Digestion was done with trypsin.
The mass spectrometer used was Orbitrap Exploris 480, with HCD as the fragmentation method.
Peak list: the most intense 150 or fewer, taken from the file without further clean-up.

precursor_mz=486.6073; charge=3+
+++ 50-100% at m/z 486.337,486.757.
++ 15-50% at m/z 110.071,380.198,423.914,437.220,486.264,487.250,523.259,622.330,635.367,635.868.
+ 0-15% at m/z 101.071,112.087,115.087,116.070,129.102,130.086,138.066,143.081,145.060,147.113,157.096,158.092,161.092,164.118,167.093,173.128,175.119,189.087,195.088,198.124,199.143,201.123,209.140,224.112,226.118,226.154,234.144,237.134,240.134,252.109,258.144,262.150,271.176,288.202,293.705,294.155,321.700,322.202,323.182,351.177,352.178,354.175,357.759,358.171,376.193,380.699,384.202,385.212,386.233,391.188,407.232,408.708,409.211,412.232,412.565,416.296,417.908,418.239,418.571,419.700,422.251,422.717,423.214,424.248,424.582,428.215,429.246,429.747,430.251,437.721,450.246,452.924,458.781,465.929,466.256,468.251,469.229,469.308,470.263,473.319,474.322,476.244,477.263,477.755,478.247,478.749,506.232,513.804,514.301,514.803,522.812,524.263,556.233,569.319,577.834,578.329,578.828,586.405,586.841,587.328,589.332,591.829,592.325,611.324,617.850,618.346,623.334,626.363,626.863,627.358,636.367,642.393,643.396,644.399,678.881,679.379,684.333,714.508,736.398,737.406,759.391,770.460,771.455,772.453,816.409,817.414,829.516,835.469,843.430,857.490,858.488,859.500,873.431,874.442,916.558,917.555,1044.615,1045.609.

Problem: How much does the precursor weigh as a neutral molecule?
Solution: 1456.800 Da, obtained as 3 × (m/z − 1.00728).

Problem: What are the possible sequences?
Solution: TSPQQSDKIGKLR
Estimated probability: 99%
Other contenders: n/a

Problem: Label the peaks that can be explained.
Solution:
- y(11)²⁺, 635.367
- y(11)³⁺, 423.914
- y(11)²⁺ isotope, 635.868
- y(11)³⁺ isotope, 424.248
- a(2), 161.092
- y(4), 473.319
- y(10)-NH3²⁺, 578.329
- y(1), 175.119
- b(2), 189.087
- y(9), 1044.615
- y(10)²⁺, 586.841
- y(9)-NH3²⁺, 514.301
- y(9)²⁺, 522.812
- y(5), 586.405
- y(10)-H2O²⁺, 577.834
- y(8), 916.558
- y(10)-NH3²⁺ isotope, 578.828
- internal PQQSD, 556.233
- y(9)-H2O²⁺, 513.804
- y(2)-NH3, 271.176
- y(12)²⁺, 678.881
- y(11)²⁺ 2nd isotope, 636.367
- y(11)³⁺ 2nd isotope, 424.582
- y(11)-H2O²⁺ isotope, 626.863
- y(4) isotope, 474.322
- internal PQQSDK, 684.333
- y(12)³⁺, 452.924
- y(11)-H2O²⁺, 626.363
- internal PQQ, 354.175
- y(12)²⁺ isotope, 679.379
- y(8)²⁺, 458.781
- y(9)-NH3²⁺ isotope, 514.803
- Q immonium, 101.071
- y(1)-NH3, 158.092
- y(7), 829.516
- y(5)²⁺, 293.705
- a(3), 258.144
- y(8) isotope, 917.555
- y(3), 416.296
- y(2), 288.202
- R-NH3 immonium, 112.087
Likely also present: VGGHVFNSR (2+, m/z 486.75): b(2) 157.096, y(2) 262.150, b(4) 351.177, y(3) 376.193, b(5) 450.246, y(4) 523.259, y(5) 622.330, y(6) 759.391, y(7) 816.409, y(8) 873.431